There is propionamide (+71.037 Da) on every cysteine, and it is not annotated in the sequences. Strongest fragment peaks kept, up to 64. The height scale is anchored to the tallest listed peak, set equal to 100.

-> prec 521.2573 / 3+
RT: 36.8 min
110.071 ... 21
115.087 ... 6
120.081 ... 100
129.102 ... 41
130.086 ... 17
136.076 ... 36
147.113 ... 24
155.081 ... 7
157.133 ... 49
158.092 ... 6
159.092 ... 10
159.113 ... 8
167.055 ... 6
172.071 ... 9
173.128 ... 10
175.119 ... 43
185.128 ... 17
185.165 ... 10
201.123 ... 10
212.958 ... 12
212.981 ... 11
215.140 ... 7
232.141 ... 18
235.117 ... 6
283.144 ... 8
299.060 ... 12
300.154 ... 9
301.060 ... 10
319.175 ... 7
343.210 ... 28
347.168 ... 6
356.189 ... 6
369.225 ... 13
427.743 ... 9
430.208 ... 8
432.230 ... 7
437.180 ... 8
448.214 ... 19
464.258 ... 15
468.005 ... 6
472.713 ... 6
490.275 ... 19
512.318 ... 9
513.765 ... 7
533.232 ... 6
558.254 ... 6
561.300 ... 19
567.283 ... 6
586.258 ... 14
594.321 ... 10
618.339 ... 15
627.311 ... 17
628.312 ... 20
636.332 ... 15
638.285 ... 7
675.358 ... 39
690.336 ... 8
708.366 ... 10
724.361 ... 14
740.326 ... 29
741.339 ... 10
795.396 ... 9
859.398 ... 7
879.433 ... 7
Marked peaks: 175.119 -> y1; 343.210 -> y3; 490.275 -> y4; 618.339 -> y6; 675.358 -> y7; 879.433 -> y9; 724.361 -> y14²⁺; 586.258 -> b6; 740.326 -> b8; 472.713 -> b10²⁺; 158.092 -> a3; 120.081 -> immonium F
Leading candidate: GGARDEPGFGGAFPAR
Chance of being right: 0.99
Not ruled out: -
PTMs: none | Molecular formula: C68H100N22O21 | Matched intensity: 33% | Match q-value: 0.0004 | Taxon: Bos taurus

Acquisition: The biological material was derived from Bos taurus. The sample: strain: German Holstein; material: kidney cortex and medulla; medium: total mixed ration, 15% crude protein. The proteins had been digested by trypsin. Spectra from Q Exactive HF.